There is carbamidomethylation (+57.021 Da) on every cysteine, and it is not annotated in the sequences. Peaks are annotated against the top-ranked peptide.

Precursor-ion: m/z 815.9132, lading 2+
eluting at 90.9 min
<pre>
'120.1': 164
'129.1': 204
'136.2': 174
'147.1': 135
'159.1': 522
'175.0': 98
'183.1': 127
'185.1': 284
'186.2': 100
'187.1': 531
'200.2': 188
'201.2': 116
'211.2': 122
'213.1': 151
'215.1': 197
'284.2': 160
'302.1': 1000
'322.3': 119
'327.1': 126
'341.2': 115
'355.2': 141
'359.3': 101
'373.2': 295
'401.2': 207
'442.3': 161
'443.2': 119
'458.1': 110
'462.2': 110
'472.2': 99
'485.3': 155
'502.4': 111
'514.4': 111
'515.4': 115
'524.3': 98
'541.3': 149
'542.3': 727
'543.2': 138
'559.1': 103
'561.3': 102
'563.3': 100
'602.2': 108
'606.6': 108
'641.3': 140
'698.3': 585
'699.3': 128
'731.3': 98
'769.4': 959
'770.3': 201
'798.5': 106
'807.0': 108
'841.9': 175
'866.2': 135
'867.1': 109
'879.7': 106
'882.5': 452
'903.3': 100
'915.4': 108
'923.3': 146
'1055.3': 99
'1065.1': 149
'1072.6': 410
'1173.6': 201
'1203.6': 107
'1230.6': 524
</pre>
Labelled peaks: 322.3 [y2] | 485.3 [y3] | 542.3 [y4] | 641.3 [y5] | 698.3 [y6] | 769.4 [y7] | 882.5 [y8] | 1072.6 [y9] | 1173.6 [y10] | 1230.6 [y11] | 187.1 [b2] | 302.1 [b3] | 401.2 [b4] | 458.1 [b5] | 524.3 [y4-H2O] | 284.2 [b3-H2O] | 541.3 [b6-H2O] | 731.3 [b7-H2O] | 915.4 [b9-H2O] | 159.1 [a2] | 373.2 [a4] | 807.0 [precursor-H2O++] | 120.1 [imm. F] | 136.2 [imm. Y] | 543.2 [y4 M+1] | 699.3 [y6 M+1] | 770.3 [y7 M+1]
Suggested sequence: SVDVGTW(+3.99)IAGVGYRF, probability 0.90
Mods: oxidation to kynurenine on W7
Elemental formula: C75H111N19O22
Error: -2.0 ppm
Intensity explained: 64%

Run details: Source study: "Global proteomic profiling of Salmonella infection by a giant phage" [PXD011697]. Sample conditions: organism: Salmonella enterica serovar Typhimurium; material: cells; medium: M9CA medium with glucose. Digestion of the proteins employed trypsin. Instrument of acquisition: Orbitrap Fusion Lumos. MS2 resolution: low (0.5 m/z tolerance).